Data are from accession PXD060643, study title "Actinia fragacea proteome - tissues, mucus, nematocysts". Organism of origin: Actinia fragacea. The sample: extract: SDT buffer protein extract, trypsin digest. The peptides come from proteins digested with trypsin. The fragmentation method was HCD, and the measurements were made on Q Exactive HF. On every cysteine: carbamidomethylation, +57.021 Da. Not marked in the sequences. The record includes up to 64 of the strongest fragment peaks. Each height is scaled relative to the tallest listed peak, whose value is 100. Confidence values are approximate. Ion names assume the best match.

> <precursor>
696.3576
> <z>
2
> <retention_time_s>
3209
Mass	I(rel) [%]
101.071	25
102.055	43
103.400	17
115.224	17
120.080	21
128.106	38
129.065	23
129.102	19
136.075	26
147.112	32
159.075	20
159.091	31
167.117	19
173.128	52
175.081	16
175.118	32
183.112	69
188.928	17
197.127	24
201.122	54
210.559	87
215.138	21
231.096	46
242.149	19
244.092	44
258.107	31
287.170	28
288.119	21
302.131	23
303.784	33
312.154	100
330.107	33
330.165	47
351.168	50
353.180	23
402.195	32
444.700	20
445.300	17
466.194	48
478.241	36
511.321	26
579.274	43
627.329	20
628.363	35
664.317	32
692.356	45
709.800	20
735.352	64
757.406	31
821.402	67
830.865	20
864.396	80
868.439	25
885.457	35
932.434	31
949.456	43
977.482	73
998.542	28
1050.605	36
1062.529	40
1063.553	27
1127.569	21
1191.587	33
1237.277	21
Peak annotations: 147.112 (y1); 351.168 (y3); 466.194 (y4); 579.274 (y5); 692.356 (y6); 821.402 (y7); 949.456 (y8); 1062.529 (y9); 1191.587 (y10); 201.122 (b2); 330.165 (b3); 129.102 (y1-H2O); 287.170 (y3-CH4SO); 628.363 (y6-CH4SO); 757.406 (y7-CH4SO); 402.195 (y7-H2O++); 885.457 (y8-CH4SO); 932.434 (y8-NH3); 998.542 (y9-CH4SO); 183.112 (b2-H2O); 312.154 (b3-H2O); 173.128 (a2); 101.071 (Imm-Q); 102.055 (Imm-E)
Candidate: VTELQEIIDGM[Oxidation]K, 99%
Modified residues: oxidation on M11 | Calculated mass: 1390.7014 Da | Bond coverage: 9 of 11 | From protein: GRIP and coiled-coil domain-containing protein 2-like (LOC116301995, A0A6P8IJG5) | Residues whose order the peaks leave open: V1-T2, G10-M11